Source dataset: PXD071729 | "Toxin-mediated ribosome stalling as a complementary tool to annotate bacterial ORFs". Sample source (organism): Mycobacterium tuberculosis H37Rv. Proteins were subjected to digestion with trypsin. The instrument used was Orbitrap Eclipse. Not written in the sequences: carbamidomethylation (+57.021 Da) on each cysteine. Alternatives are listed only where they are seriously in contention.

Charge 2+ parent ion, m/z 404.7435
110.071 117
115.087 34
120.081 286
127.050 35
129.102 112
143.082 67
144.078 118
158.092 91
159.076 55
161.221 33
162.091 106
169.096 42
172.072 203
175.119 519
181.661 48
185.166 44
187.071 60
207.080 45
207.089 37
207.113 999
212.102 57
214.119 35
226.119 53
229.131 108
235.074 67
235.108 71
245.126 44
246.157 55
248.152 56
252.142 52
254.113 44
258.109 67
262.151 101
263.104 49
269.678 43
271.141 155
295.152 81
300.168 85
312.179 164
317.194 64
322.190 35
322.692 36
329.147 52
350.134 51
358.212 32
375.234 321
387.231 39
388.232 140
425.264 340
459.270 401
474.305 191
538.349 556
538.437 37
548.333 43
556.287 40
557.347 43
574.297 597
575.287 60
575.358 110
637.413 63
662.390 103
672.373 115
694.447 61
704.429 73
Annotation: imm H (110.071); a2 (144.078); y1-NH3 (158.092); b2 (172.072); y1 (175.119); b3-NH3 (254.113); y4^2 (269.678); b3 (271.141); y2-NH3 (295.152); y2 (312.179); y3 (425.264); y4 (538.349); y5 (637.413)
Interpretation: NGVLIHR
Estimated confidence: 99%
Modified residues: none; Precursor error: +1.1 ppm; Cleavages seen: 5 of 6; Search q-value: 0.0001; Source protein: Linear primary-alkylsulfatase (Rv3762c, O69728); Protein positions: 558-564; Species: Mycobacterium tuberculosis; Neutral mass: 807.472 Da; Residues whose order the peaks leave open: N1-G2
Probable co-eluting peptide: SFDAAAAR/2 at m/z 404.70, with b2 (235.108); y2 (246.157); y3 (317.194); b3 (350.134); y4 (388.232); y5 (459.270); y6 (574.297)